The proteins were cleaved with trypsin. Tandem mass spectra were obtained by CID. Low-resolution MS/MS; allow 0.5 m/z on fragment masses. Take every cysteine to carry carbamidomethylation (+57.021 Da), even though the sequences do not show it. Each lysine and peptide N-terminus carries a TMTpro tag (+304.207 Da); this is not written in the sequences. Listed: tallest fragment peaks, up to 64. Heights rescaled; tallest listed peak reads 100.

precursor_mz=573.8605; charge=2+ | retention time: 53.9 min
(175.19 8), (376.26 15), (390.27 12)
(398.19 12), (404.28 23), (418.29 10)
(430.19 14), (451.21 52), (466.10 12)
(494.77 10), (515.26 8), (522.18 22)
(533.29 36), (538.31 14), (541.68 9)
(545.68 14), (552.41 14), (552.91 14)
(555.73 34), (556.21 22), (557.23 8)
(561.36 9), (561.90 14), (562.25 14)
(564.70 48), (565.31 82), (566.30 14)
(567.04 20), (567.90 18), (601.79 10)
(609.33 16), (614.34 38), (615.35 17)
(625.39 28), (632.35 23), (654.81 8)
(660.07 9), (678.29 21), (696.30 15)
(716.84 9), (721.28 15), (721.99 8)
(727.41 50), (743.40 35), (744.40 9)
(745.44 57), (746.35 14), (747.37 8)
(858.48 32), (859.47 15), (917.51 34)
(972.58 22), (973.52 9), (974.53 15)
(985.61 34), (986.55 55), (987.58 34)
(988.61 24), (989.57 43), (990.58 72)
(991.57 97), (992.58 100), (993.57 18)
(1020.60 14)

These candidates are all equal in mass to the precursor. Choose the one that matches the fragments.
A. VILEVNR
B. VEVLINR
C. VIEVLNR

B, i.e. VEVLINR.

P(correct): 99%
Peaks accounted for: y1 (175.19) | a1 (376.26) | b1 (404.28) | b2 (533.29) | p-18^2 (565.31) | y5 (614.34) | y5 M+1 (615.35) | b3 (632.35) | b4-18 (727.41) | y6 (743.40) | y6 M+1 (744.40) | b4 (745.44) | b4 M+1 (746.35) | b5 (858.48) | b5 M+1 (859.47) | b6 (972.58) | b6 M+1 (973.52)